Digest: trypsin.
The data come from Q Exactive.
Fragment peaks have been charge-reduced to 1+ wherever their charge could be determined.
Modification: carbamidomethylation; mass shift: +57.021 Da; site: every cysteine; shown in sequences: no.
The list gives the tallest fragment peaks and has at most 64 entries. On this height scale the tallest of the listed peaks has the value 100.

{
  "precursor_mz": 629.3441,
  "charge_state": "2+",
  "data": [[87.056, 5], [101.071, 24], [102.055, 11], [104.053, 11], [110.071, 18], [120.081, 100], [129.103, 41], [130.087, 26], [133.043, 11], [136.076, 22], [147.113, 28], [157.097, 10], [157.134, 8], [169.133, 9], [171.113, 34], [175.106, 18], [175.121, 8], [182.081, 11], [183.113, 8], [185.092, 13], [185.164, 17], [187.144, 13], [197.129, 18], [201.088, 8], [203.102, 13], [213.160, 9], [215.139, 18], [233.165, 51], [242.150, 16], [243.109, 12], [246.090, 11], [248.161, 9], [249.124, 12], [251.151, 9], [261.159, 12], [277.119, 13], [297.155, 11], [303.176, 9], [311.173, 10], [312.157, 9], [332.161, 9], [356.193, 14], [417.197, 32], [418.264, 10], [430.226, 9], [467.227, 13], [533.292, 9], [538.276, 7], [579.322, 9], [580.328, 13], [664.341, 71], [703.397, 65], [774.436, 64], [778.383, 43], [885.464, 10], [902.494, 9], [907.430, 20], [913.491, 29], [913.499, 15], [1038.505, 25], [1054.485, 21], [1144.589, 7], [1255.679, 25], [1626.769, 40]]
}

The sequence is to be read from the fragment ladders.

With a charge of 2+, the precursor at m/z 629.3441 amounts to 1256.674 Da as a neutral molecule.

Stepping through the y ions from the C-terminus, beginning from water plus a proton (19.018):
y1 147.113: +128.095 = K
y 418.264: +271.151 = residues not identified by this step
y 533.292: +115.028 = D
y 703.397: +170.105 = a gap consistent with A + V, or G + L/I
y 774.436: +71.039 = A
y 902.494: +128.058 = Q
y 1144.589: +242.095 = a gap consistent with N + Q
Delta mass, final y ion to intact peptide (MH+): 113.09 = L/I

b series (read from the N-terminus; start 1.007, a proton):
b2 171.113: +170.106 = a gap consistent with A + V, or G + L/I
b3 242.150: +71.037 = A
b4 356.193: +114.043 = N

The complement of y 1144.589 lies 57.01 from b 171.113: G

Sequence with mass gaps: LGANQA{170.105}D{271.151}K. Leu and Ile weigh the same, so both are written L.

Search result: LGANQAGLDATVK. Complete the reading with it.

- GL: calculated 170.106, observed 170.105
- ATV: calculated 271.153, observed 271.151
Calculated mass 1256.672 Da; observed 1256.674 Da.

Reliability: high
Explained peaks:
87.056  imm(N)
101.071  imm(Q)
129.103  y1-18
130.087  y1-17
147.113  y1
171.113  b2
242.150  b3
243.109  GAN internal
356.193  b4
418.264  y4
467.227  b5-17
533.292  y5
703.397  y7
774.436  y8
885.464  y9-17
902.494  y9
1144.589  y12